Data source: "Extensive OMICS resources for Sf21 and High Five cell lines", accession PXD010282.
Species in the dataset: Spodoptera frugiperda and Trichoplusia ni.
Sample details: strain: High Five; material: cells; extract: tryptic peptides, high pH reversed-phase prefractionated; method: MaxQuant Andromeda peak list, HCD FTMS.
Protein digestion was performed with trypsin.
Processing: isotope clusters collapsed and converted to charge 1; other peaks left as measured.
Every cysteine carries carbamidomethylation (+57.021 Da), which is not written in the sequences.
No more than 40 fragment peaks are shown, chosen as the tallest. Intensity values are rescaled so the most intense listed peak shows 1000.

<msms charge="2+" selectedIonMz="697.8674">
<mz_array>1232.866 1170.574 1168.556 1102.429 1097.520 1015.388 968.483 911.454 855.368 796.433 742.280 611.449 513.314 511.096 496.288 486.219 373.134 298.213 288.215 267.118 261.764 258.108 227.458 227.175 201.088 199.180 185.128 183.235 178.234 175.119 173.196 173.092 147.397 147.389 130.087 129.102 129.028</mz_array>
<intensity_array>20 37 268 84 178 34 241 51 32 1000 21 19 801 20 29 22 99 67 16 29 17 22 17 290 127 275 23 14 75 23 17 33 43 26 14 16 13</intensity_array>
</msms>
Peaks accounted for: {"173.092": "AE-CO internal", "175.119": "y1", "185.128": "LA internal", "199.180": "a2", "201.088": "AE internal", "227.175": "b2", "258.108": "AEG internal", "298.213": "b3", "373.134": "AEGD internal", "496.288": "y4-NH3", "513.314": "y4", "796.433": "y7", "911.454": "y8", "968.483": "y9", "1097.520": "y10", "1168.556": "y11"}
Interpretation: LLAEGDPADPQLR
Match probability: 99%
Modified residues: none | Mass error: +0.1 ppm | Neutral mass: 1393.720 Da | Residues the ladder does not order: P7-D9, P10-L12